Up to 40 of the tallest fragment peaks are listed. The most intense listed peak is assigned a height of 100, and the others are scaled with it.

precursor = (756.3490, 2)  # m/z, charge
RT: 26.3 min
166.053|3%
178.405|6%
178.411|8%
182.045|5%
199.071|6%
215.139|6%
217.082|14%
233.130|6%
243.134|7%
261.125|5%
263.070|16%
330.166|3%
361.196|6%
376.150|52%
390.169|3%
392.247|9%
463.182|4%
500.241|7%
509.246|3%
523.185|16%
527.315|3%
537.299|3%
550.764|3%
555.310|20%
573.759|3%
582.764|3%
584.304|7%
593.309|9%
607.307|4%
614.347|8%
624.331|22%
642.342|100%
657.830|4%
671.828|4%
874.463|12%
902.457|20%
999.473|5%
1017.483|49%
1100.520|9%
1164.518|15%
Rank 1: (+304.21)-SYSPYDM(+15.99)LES
Certainty: very high
Formula: C60[13C]7H99N11[15N]2O24S
Precursor mass error: +0.8 ppm
Matched intensity: 83%
Bond coverage: 6 of 9
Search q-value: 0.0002
Cleavage: one end was not made by the enzyme
Order taken from the database: P4-Y5, L8-S10
Peaks accounted for:
392.247	b1 +(+304.21)-S
555.310	b2 +Y
642.342	b3 +S
902.457	b5 +PY
1017.483	b6 +D
1164.518	b7 +M(+15.99)
217.082	y2-H2O
330.166	y3-H2O
537.299	b2-H2O
624.331	b3-H2O
999.473	b6-H2O
1100.520	b7-CH4SO
527.315	a2
614.347	a3
874.463	a5
215.139	internal-LE-CO
233.130	internal-PY-CO
243.134	internal-LE
261.125	internal-PY
263.070	internal-DM(+15.99)
376.150	internal-PYD
390.169	internal-M(+15.99)LE
463.182	internal-SPYD
523.185	internal-PYDM(+15.99)

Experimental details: Organism(s): Homo sapiens. Recorded for this sample: strain: HCT116; material: cell lysate; extract: soluble fraction after 48-58 °C heat gradient; multiplexed treatments: water control, O-acetyl-ADP-ribose, ADP-ribose, nicotinamide, NAD, AMP (1 mM each). Protease used: trypsin. MS/MS on Orbitrap Fusion Lumos, fragmentation by HCD.